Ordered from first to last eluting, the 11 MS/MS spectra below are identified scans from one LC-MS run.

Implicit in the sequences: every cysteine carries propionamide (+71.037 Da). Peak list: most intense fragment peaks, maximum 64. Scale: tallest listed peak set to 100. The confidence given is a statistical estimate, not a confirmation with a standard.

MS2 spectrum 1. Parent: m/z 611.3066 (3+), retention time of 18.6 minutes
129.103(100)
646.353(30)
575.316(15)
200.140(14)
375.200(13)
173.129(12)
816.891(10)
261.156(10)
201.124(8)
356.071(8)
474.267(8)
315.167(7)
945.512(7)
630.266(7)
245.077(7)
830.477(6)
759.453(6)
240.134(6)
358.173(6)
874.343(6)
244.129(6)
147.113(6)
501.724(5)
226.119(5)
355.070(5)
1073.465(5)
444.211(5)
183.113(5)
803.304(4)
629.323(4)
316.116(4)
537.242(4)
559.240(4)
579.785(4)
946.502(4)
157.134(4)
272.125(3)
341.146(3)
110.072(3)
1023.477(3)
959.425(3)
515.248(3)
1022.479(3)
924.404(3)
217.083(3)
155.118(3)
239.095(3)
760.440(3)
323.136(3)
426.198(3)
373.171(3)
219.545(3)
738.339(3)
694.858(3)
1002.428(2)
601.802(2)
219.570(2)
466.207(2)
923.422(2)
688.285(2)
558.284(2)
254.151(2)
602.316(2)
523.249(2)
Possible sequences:
#1 AKDEADEKDAIATVNNK (confidence 99%)
Modifications: none; Formula: C75H126N22O31; Residues the ladder does not order: A1-K2, E7-K8
Peak annotations: 147.113 -> y1 +K | 261.156 -> y2 +N | 375.200 -> y3 +N | 474.267 -> y4 +V | 575.316 -> y5 +T | 646.353 -> y6 +A | 830.477 -> y8 +AI | 945.512 -> y9 +D | 694.858 -> y13++ | 816.891 -> y15++ +DE | 200.140 -> b2 +AK | 315.167 -> b3 +D | 444.211 -> b4 +E | 515.248 -> b5 +A | 630.266 -> b6 +D | 1002.428 -> b9 +EKD | 501.724 -> b9++ | 1073.465 -> b10 +A | 537.242 -> b10++ | 129.103 -> y1-H2O | 244.129 -> y2-NH3 | 358.173 -> y3-NH3 | 558.284 -> y5-NH3 | 629.323 -> y6-NH3 | 183.113 -> b2-NH3 | 426.198 -> b4-H2O | 173.129 -> internal-TV-CO | 201.124 -> internal-TV | 217.083 -> internal-DE-CO | 245.077 -> internal-DE | 316.116 -> internal-DEA | 373.171 -> internal-KDE

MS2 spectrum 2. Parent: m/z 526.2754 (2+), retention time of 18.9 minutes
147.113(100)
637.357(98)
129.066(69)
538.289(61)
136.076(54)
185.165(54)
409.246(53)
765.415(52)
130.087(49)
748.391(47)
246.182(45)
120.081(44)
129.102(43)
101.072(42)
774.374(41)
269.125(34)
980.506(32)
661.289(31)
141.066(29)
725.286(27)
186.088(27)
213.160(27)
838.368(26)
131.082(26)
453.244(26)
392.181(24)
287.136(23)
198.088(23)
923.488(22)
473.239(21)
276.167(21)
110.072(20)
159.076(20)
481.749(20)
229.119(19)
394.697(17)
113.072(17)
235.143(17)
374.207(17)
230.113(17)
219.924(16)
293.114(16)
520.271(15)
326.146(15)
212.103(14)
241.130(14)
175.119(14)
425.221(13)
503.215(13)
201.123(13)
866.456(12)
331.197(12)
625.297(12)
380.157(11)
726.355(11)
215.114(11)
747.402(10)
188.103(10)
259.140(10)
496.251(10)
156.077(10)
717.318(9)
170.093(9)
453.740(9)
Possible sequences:
#1 AGGTQVEYVK (confidence 99%)
Modifications: none; Formula: C46H74N12O16; Residues the ladder does not order: none
Peak annotations: 147.113 -> y1 +K | 246.182 -> y2 +V | 409.246 -> y3 +Y | 538.289 -> y4 +E | 637.357 -> y5 +V | 765.415 -> y6 +Q | 866.456 -> y7 +T | 923.488 -> y8 +G | 980.506 -> y9 +G | 129.066 -> b2 +AG | 186.088 -> b3 +G | 287.136 -> b4 +T | 129.102 -> y1-H2O | 130.087 -> y1-NH3 | 747.402 -> y6-H2O | 748.391 -> y6-NH3 | 374.207 -> y6-H2O++ | 425.221 -> y7-NH3++ | 453.244 -> y8-H2O++ | 481.749 -> y9-H2O++ | 269.125 -> b4-H2O | 496.251 -> b6-H2O | 625.297 -> b7-H2O | 101.072 -> a2 | 259.140 -> a4 | 131.082 -> internal-GT-CO | 141.066 -> internal-GT-H2O | 159.076 -> internal-GT | 201.123 -> internal-VE-CO | 212.103 -> internal-TQ-H2O | 229.119 -> internal-VE | 230.113 -> internal-TQ | 293.114 -> internal-EY | 392.181 -> internal-VEY | 136.076 -> imm. Y

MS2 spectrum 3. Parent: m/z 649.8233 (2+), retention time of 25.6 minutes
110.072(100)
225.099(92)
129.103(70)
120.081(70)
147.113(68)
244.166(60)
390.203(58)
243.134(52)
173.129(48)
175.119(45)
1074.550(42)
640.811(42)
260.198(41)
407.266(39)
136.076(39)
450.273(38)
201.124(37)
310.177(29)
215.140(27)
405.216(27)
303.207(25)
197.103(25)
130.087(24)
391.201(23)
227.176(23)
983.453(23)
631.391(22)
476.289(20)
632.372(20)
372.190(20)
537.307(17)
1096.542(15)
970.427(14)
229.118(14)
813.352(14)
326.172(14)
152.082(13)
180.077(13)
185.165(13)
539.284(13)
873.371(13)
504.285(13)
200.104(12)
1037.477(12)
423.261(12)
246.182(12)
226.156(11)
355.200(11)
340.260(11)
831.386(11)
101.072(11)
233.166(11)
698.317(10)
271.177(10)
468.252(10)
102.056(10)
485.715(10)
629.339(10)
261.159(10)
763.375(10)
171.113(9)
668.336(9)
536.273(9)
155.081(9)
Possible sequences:
#1 HSPLDAAAYEPK (confidence 90%)
Modifications: none; Formula: C58H87N15O19; Residues the ladder does not order: H1-S2, P3-A8, Y9-E10
Peak annotations: 147.113 -> y1 +K | 244.166 -> y2 +P | 536.273 -> y4 +YE | 1074.550 -> y10 | 225.099 -> b2 +HS | 763.375 -> b8 | 129.103 -> y1-H2O | 130.087 -> y1-NH3 | 226.156 -> y2-H2O | 355.200 -> y3-H2O | 1037.477 -> b10-H2O | 197.103 -> a2 | 326.172 -> internal-PLD | 539.284 -> internal-PLDAAA | 102.056 -> imm. E | 110.072 -> imm. H | 136.076 -> imm. Y

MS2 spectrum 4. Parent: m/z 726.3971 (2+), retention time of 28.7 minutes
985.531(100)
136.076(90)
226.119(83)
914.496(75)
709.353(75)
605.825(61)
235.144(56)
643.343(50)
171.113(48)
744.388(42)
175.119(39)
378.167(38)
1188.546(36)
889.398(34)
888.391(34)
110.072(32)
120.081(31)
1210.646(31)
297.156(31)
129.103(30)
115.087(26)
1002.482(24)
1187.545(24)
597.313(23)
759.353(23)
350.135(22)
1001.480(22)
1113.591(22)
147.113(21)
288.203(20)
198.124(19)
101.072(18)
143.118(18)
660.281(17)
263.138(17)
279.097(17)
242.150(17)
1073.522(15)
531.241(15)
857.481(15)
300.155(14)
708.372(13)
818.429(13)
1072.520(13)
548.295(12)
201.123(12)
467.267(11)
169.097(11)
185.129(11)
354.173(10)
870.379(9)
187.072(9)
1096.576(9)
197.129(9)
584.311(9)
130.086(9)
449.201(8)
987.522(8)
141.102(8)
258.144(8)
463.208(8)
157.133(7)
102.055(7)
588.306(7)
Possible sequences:
#1 VAAPQAGLTPEEIR (confidence 99%)
Modifications: none; Formula: C63H106N18O21; Residues the ladder does not order: V1-A2, P10-E12
Peak annotations: 175.119 -> y1 +R | 288.203 -> y2 +I | 643.343 -> y5 +PEE | 744.388 -> y6 +T | 857.481 -> y7 +L | 914.496 -> y8 +G | 985.531 -> y9 +A | 1113.591 -> y10 +Q | 1210.646 -> y11 +P | 605.825 -> y11++ | 171.113 -> b2 +VA | 242.150 -> b3 +A | 467.267 -> b5 +PQ | 548.295 -> y10-H2O++ | 597.313 -> y11-NH3++ | 143.118 -> a2 | 297.156 -> internal-APQ | 101.072 -> imm. Q | 102.055 -> imm. E

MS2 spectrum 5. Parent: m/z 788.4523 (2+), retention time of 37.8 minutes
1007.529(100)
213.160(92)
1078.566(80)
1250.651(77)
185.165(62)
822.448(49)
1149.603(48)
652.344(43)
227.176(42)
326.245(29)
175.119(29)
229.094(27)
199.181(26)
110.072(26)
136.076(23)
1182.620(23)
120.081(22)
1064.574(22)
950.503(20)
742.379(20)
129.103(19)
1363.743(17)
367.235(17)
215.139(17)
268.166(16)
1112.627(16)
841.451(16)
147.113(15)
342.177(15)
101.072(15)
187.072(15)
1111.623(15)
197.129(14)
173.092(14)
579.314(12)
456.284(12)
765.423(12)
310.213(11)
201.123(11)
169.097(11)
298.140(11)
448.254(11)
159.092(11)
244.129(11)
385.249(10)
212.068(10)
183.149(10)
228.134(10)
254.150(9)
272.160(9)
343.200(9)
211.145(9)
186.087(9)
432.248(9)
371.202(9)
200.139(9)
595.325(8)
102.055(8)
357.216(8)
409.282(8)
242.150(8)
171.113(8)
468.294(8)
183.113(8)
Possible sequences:
#1 VLITAAGQGIGFTTAR (confidence 90%)
Modifications: none; Formula: C70H118N20O21; Residues the ladder does not order: V1-L2, T13-A15
Peak annotations: 175.119 -> y1 +R | 448.254 -> y4 +TTA | 595.325 -> y5 +F | 652.344 -> y6 +G | 765.423 -> y7 +I | 822.448 -> y8 +G | 950.503 -> y9 +Q | 1007.529 -> y10 +G | 1078.566 -> y11 +A | 1149.603 -> y12 +A | 1250.651 -> y13 +T | 1363.743 -> y14 +I | 213.160 -> b2 +VL | 326.245 -> b3 +I | 409.282 -> b4-H2O | 1111.623 -> b12-NH3 | 185.165 -> a2 | 171.113 -> internal-GI | 173.092 -> internal-TA | 186.087 -> internal-GQ | 197.129 -> internal-IT-H2O | 199.181 -> internal-LI-CO | 215.139 -> internal-IT | 227.176 -> internal-LI | 228.134 -> internal-GIG | 244.129 -> internal-TAA | 357.216 -> internal-ITAA | 101.072 -> imm. Q | 120.081 -> imm. F | 1112.627 -> b12-NH3 13C

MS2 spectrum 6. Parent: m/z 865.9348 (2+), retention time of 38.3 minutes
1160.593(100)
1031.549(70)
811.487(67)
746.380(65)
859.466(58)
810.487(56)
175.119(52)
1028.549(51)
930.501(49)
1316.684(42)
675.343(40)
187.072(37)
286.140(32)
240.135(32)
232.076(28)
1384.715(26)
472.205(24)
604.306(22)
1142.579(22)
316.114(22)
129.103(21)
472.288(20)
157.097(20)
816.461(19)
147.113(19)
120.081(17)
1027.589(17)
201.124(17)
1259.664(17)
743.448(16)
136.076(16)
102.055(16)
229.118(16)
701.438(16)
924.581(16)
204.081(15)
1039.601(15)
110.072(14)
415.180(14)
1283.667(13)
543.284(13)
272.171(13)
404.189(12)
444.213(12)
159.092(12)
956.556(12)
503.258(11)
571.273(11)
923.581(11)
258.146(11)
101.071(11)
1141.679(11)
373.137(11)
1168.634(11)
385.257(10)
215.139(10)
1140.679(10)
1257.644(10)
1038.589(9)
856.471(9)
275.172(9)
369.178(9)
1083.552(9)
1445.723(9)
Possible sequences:
#1 VGEEGVETALAATVNDR (confidence 99%)
Modifications: none; Formula: C71H119N21O29; Residues the ladder does not order: V1-G2, N15-D16
Peak annotations: 175.119 -> y1 +R | 404.189 -> y3 +ND | 503.258 -> y4 +V | 604.306 -> y5 +T | 675.343 -> y6 +A | 746.380 -> y7 +A | 859.466 -> y8 +L | 930.501 -> y9 +A | 1031.549 -> y10 +T | 1160.593 -> y11 +E | 1259.664 -> y12 +V | 1316.684 -> y13 +G | 1445.723 -> y14 +E | 157.097 -> b2 +VG | 286.140 -> b3 +E | 415.180 -> b4 +E | 472.205 -> b5 +G | 571.273 -> b6 +V | 1142.579 -> y11-H2O | 129.103 -> a2 | 258.146 -> a3 | 444.213 -> a5 | 187.072 -> internal-GE | 201.124 -> internal-TV | 229.118 -> internal-VE | 316.114 -> internal-GEE | 373.137 -> internal-GEEG | 102.055 -> imm. E

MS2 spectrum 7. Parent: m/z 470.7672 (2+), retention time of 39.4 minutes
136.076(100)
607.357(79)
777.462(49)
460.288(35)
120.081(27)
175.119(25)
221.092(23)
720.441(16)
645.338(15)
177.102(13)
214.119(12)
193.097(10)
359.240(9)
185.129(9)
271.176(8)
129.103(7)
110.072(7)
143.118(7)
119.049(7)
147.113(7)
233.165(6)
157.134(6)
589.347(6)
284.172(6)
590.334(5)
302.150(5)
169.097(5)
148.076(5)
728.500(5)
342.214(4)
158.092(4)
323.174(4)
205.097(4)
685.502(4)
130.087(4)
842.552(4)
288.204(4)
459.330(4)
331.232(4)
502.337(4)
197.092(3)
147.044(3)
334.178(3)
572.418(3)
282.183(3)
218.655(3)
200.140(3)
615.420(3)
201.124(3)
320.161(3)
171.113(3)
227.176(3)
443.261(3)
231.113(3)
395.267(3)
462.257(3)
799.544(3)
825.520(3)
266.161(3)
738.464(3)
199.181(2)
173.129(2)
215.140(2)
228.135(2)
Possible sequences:
#1 YGIFTAIR (confidence 99%)
Modifications: none; Formula: C45H69N11O11; Residues the ladder does not order: none
Peak annotations: 175.119 -> y1 +R | 288.204 -> y2 +I | 359.240 -> y3 +A | 460.288 -> y4 +T | 607.357 -> y5 +F | 720.441 -> y6 +I | 777.462 -> y7 +G | 221.092 -> b2 +YG | 334.178 -> b3 +I | 158.092 -> y1-NH3 | 271.176 -> y2-NH3 | 342.214 -> y3-NH3 | 443.261 -> y4-NH3 | 589.347 -> y5-H2O | 590.334 -> y5-NH3 | 193.097 -> a2 | 462.257 -> precursor-NH3++ | 143.118 -> internal-GI-CO | 157.134 -> internal-AI-CO | 171.113 -> internal-GI | 185.129 -> internal-AI | 302.150 -> internal-FTA-H2O | 320.161 -> internal-FTA | 120.081 -> imm. F | 136.076 -> imm. Y

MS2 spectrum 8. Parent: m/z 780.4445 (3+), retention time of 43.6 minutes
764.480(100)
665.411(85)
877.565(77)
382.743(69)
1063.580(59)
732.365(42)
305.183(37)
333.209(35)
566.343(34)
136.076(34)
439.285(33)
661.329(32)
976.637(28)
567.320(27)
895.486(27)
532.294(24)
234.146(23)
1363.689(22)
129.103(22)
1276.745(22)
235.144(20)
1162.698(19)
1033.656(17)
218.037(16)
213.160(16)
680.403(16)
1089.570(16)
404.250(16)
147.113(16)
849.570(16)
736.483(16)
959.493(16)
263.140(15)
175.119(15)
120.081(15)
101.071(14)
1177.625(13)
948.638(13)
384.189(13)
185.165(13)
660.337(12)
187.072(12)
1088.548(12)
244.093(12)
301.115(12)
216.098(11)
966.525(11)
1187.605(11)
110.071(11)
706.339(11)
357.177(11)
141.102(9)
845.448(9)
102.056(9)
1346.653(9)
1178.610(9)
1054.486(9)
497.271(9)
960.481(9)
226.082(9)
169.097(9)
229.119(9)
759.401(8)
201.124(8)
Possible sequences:
#1 RAPGLAVVLVGENPASQIYVASK (confidence 99%)
Modifications: none; Formula: C105H175N29O31; Residues the ladder does not order: R1-A6, S16-Q17
Peak annotations: 147.113 -> y1 +K | 234.146 -> y2 +S | 305.183 -> y3 +A | 404.250 -> y4 +V | 567.320 -> y5 +Y | 680.403 -> y6 +I | 895.486 -> y8 +SQ | 966.525 -> y9 +A | 1063.580 -> y10 +P | 532.294 -> y10++ | 1177.625 -> y11 +N | 1363.689 -> y13 +GE | 566.343 -> b6 | 665.411 -> b7 +V | 333.209 -> b7++ | 764.480 -> b8 +V | 382.743 -> b8++ | 877.565 -> b9 +L | 439.285 -> b9++ | 976.637 -> b10 +V | 1033.656 -> b11 +G | 1162.698 -> b12 +E | 1276.745 -> b13 +N | 129.103 -> y1-H2O | 1346.653 -> y13-NH3 | 736.483 -> a8 | 849.570 -> a9 | 948.638 -> a10 | 141.102 -> internal-AP-CO | 169.097 -> internal-AP | 185.165 -> internal-VL-CO | 187.072 -> internal-GE | 213.160 -> internal-VL | 216.098 -> internal-SQ | 226.082 -> internal-EN-H2O | 244.093 -> internal-EN | 301.115 -> internal-GEN | 384.189 -> internal-PASQ | 497.271 -> internal-PASQI | 660.337 -> internal-PASQIY | 101.071 -> imm. Q | 102.056 -> imm. E | 136.076 -> imm. Y
Probably mixed in: YVESQVYQGVVENLASEQAAR (3+, m/z 780.73): 175.119 -> y1 | 263.140 -> b2 | 661.329 -> y6 | 706.339 -> b6 | 732.365 -> y7 | 845.448 -> y8 | 959.493 -> y9 | 1054.486 -> b9 | 1187.605 -> y11

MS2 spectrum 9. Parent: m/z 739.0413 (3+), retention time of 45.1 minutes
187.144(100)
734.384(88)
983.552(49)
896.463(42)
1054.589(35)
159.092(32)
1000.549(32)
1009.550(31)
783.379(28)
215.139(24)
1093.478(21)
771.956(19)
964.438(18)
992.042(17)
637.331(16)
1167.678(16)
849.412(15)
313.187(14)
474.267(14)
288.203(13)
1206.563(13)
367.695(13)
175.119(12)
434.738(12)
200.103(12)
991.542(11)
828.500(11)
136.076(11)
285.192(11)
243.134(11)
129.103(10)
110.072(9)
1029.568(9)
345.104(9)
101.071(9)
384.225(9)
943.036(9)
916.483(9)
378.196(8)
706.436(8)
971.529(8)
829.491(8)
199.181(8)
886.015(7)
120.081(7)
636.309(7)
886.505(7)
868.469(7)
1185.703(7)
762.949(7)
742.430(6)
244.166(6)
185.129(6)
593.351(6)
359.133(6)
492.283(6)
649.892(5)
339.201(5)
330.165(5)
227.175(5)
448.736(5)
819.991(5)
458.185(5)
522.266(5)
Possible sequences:
#1 LAAEHNFLIIEDDPYGELR (confidence 99%)
Modifications: none; Formula: C100H151N25O32; Residues the ladder does not order: L1-A2, A3-H5, G16-E17
Peak annotations: 175.119 -> y1 +R | 288.203 -> y2 +L | 474.267 -> y4 +GE | 637.331 -> y5 +Y | 734.384 -> y6 +P | 367.695 -> y6++ | 849.412 -> y7 +D | 964.438 -> y8 +D | 1093.478 -> y9 +E | 1206.563 -> y10 +I | 185.129 -> b2 +LA | 522.266 -> b5 +AEH | 636.309 -> b6 +N | 783.379 -> b7 +F | 896.463 -> b8 +L | 448.736 -> b8++ | 1009.550 -> b9 +I | 991.542 -> b9-H2O | 868.469 -> a8 | 110.072 -> imm. H | 120.081 -> imm. F | 136.076 -> imm. Y

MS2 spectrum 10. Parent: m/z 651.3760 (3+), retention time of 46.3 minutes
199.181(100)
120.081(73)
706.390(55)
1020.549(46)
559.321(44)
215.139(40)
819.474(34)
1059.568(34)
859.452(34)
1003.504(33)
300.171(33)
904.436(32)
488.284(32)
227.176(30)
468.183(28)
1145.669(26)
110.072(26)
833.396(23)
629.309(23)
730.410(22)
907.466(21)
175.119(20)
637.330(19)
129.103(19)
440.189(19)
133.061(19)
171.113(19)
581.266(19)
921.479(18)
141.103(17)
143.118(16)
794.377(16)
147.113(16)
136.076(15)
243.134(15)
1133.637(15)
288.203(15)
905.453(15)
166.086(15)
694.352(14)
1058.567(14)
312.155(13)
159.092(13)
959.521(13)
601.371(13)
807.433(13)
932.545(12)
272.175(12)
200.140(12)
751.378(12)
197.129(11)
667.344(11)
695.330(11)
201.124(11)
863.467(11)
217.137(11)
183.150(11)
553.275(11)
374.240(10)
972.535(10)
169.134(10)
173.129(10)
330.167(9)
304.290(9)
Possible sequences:
#1 LITDNHIGGVILFANNLK (confidence 90%)
Modifications: none; Formula: C89H146N24O25; Residues the ladder does not order: T3-H6, N16-L17
Peak annotations: 147.113 -> y1 +K | 374.240 -> y3 +NL | 488.284 -> y4 +N | 559.321 -> y5 +A | 706.390 -> y6 +F | 819.474 -> y7 +L | 1145.669 -> y11 | 863.467 -> y16++ | 227.176 -> b2 +LI | 694.352 -> b6 | 807.433 -> b7 +I | 921.479 -> b9 +GG | 1020.549 -> b10 +V | 1133.637 -> b11 +I | 129.103 -> y1-H2O | 199.181 -> a2 | 143.118 -> internal-IG-CO | 171.113 -> internal-IG | 197.129 -> internal-IT-H2O | 215.139 -> internal-IT | 312.155 -> internal-ITD-H2O | 330.167 -> internal-ITD | 468.183 -> internal-TDNH | 110.072 -> imm. H | 120.081 -> imm. F

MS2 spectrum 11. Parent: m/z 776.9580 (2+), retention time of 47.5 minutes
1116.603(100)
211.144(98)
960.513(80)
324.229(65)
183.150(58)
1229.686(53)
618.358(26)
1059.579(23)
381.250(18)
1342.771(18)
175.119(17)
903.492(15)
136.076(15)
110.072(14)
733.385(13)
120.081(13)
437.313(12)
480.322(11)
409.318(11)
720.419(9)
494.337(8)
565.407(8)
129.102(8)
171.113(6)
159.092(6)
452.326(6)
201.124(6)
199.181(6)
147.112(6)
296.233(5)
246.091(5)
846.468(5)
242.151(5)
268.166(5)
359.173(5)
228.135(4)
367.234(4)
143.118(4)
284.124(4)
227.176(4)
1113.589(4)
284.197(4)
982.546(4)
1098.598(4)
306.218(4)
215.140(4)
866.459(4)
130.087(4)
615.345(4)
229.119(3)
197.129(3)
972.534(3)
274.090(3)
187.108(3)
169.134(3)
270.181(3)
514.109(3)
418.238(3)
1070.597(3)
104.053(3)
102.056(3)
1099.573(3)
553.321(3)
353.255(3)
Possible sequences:
#1 LPIIGVGGIDSLTAAR (confidence 99%)
Modifications: none; Formula: C69H121N19O21; Residues the ladder does not order: S11-L12, T13-A15
Peak annotations: 175.119 -> y1 +R | 418.238 -> y4 +TAA | 618.358 -> y6 +SL | 733.385 -> y7 +D | 846.468 -> y8 +I | 903.492 -> y9 +G | 960.513 -> y10 +G | 1059.579 -> y11 +V | 1116.603 -> y12 +G | 1229.686 -> y13 +I | 615.345 -> y13++ | 1342.771 -> y14 +I | 720.419 -> y15++ +P | 211.144 -> b2 +LP | 324.229 -> b3 +I | 437.313 -> b4 +I | 494.337 -> b5 +G | 1098.598 -> y12-H2O | 1099.573 -> y12-NH3 | 306.218 -> b3-H2O | 183.150 -> a2 | 296.233 -> a3 | 409.318 -> a4 | 143.118 -> internal-IG-CO | 171.113 -> internal-IG | 197.129 -> internal-LT-H2O | 199.181 -> internal-II-CO | 201.124 -> internal-SL | 215.140 -> internal-LT | 227.176 -> internal-II | 228.135 -> internal-GGI | 229.119 -> internal-ID | 270.181 -> internal-IGV | 284.197 -> internal-IIG | 381.250 -> internal-PIIG | 480.322 -> internal-PIIGV

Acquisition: Digestion: trypsin. The instrument used was Q Exactive.